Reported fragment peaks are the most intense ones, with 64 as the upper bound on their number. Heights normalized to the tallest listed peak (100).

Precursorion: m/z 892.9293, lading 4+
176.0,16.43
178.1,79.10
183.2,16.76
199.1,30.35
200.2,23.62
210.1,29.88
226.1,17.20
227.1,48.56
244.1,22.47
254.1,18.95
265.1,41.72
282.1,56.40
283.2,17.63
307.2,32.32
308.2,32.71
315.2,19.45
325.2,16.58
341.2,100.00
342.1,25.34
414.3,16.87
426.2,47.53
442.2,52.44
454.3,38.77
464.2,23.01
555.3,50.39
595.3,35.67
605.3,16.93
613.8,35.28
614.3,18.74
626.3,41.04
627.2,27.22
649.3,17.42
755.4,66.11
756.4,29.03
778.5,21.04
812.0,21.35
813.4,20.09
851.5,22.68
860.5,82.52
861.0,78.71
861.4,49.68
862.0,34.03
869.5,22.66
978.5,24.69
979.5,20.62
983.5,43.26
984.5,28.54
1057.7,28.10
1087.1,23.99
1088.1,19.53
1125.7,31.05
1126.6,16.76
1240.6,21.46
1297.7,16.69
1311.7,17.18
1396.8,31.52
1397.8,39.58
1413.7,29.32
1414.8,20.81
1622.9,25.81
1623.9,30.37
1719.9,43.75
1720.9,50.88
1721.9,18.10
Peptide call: (+57.02)-SHC(+57.02)IAEIDKDAVPENLPPLTADFAEDKEVC(+57.02)K, tentative; alternatively SH(+57.02)C(+57.02)IAEIDKDAVPENLPPLTADFAEDKEVC(+57.02)K, doubtful
Observed mass: 3567.688 Da
Fragment assignments under the best match:
- b2, 282.1
- y2, 307.2
- a3, 414.3
- b3, 442.2
- y7^2, 454.3
- b4, 555.3
- b10^2, 613.8
- b5, 626.3
- b11^2, 649.3
- b6, 755.4
- b6 M+1, 756.4
- y6, 778.5
- b14^2 or y14^2, 812.0
- y15-H2O^2 or b7-NH3, 851.5
- y15^2, 860.5
- y8, 978.5
- b8, 983.5
- b8 M+1, 984.5
- y19^2, 1087.1
- y9, 1125.7
- y9 M+1, 1126.6
- y10, 1240.6
- b11, 1297.7
- y11, 1311.7
- y14, 1622.9
- y15, 1719.9
- y15 M+1, 1720.9

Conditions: Digestion: trypsin. Fragmentation by HCD. MS2 resolution: low (0.5 m/z tolerance).